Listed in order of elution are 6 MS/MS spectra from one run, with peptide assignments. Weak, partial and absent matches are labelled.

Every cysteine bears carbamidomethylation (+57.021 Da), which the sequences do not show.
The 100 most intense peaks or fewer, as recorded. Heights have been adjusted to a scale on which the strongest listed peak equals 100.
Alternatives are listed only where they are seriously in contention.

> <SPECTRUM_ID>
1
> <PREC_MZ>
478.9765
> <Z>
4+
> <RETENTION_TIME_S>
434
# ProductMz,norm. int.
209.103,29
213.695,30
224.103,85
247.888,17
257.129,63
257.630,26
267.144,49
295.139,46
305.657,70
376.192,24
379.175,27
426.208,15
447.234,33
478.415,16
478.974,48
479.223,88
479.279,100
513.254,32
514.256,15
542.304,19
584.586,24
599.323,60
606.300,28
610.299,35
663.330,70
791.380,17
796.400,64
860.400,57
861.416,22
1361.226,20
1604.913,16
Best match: AHHK(ac)FSETHADPHNSR
Conf.: high
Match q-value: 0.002
From protein: Stearoyl-CoA desaturase (SCD, O00767)
Protein positions: 159-174
Ion assignments:
209.103 → b2
257.129 → y4++
257.630 → y4++ 13C
305.657 → y5++
376.192 → y3
478.974 → prec++++
479.223 → prec++++ 13C
513.254 → y4
514.256 → y4 13C
610.299 → y5
663.330 → b5
861.416 → b7-H2O

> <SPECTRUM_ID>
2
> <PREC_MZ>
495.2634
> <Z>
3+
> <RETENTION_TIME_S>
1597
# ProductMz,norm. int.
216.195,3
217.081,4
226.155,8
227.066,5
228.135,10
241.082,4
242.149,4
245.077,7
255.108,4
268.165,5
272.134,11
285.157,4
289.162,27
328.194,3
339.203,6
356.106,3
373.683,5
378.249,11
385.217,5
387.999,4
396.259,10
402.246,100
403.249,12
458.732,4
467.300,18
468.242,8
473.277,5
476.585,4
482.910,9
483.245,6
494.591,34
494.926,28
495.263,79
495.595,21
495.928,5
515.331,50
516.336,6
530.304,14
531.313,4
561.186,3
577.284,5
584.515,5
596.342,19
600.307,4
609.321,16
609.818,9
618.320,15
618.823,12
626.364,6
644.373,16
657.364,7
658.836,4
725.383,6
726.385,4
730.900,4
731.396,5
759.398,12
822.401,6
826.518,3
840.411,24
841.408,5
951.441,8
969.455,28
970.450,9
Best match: KPK(ac)AEEDEILNR
Conf.: moderate
Lower-ranked matches: K(ac)PKAEEDEILNR (very low)
Localization is not certain.
From protein: Calnexin (CANX, P27824)
Protein positions: 571-582
Ion assignments for the first candidate:
217.081 → internal ED-CO
226.155 → b2
227.066 → internal ED-H2O
228.135 → internal LN
242.149 → internal K(ac)A
245.077 → internal ED
268.165 → internal PK(ac)
272.134 → y2-NH3
289.162 → y2
339.203 → internal PK(ac)A
378.249 → b3-H2O
385.217 → y3-NH3
396.259 → b3
402.246 → y3
403.249 → y3 13C
467.300 → b4
495.263 → prec+++
495.595 → prec+++ 13C
495.928 → prec+++ 13C2
515.331 → y4
516.336 → y4 13C
596.342 → b5
626.364 → y5-H2O
644.373 → y5
725.383 → b6
726.385 → b6 13C
759.398 → y6
822.401 → b7-H2O
840.411 → b7
841.408 → b7 13C
951.441 → b8-H2O
969.455 → b8
970.450 → b8 13C

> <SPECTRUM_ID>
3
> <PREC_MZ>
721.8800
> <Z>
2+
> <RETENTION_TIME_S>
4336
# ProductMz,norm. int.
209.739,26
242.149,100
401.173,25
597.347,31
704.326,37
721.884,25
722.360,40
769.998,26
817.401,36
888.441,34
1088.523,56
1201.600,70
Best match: AK(ac)LEAAIAEAEER
Conf.: high
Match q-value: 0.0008
From protein: Keratin, type II cytoskeletal 7 (KRT7, P08729)
Protein positions: 330-342
Ion assignments:
242.149 → b2
704.326 → y6
817.401 → y7
888.441 → y8
1088.523 → y10
1201.600 → y11

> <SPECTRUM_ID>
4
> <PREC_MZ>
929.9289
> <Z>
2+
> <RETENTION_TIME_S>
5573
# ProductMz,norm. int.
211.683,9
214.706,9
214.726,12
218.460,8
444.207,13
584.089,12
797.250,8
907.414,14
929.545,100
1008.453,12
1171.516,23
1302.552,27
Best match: K(ac)GTDIMYTGTLDCWR
Conf.: high
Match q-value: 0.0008
From protein: ADP/ATP translocase 2 (SLC25A5, P05141)
Protein positions: 245-259
Ion assignments:
444.207 → b4
907.414 → y7
1008.453 → y8
1171.516 → y9
1302.552 → y10

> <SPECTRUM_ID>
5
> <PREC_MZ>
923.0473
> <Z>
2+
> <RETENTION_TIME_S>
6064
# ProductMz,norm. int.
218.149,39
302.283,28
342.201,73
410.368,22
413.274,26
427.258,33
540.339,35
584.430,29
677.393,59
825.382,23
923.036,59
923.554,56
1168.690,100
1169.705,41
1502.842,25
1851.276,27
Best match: LLDVVHPAAK(ac)TLVDIAK
Conf.: high
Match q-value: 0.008
From protein: T-complex protein 1 subunit eta (CCT7, Q99832)
Protein positions: 68-84
Ion assignments:
218.149 → y2
342.201 → b3
540.339 → b5
677.393 → b6
1168.690 → y11

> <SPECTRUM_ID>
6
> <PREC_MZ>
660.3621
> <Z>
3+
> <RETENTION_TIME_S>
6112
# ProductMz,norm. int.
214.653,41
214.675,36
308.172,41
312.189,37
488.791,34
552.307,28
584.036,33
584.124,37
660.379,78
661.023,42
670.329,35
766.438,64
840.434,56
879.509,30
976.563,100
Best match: K(ac)HSQFIGYPITLYLEK
Conf.: low
Lower-ranked matches: K(ac)HSQFLGYPITLYLEK (low)
The I/L forms fit the peaks equally well.
Ion assignments for the first candidate:
308.172 → b2
488.791 → y8++
552.307 → y4
670.329 → b5
766.438 → y6
840.434 → b7
879.509 → y7
976.563 → y8

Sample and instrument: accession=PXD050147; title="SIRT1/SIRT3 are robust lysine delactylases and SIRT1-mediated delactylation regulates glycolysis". The sample was taken from Homo sapiens. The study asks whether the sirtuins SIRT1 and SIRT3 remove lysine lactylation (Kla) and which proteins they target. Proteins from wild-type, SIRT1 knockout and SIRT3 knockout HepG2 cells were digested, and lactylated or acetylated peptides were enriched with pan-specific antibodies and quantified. HepG2 cell lysates were digested in solution with trypsin. Peptides were enriched with pan anti-Kla or pan anti-Kac antibody beads in NETN buffer, eluted with 0.1% TFA, and analysed label-free on a Q Exactive HF. Proteolysis: trypsin. Instrument and fragmentation method: Q Exactive HF, HCD.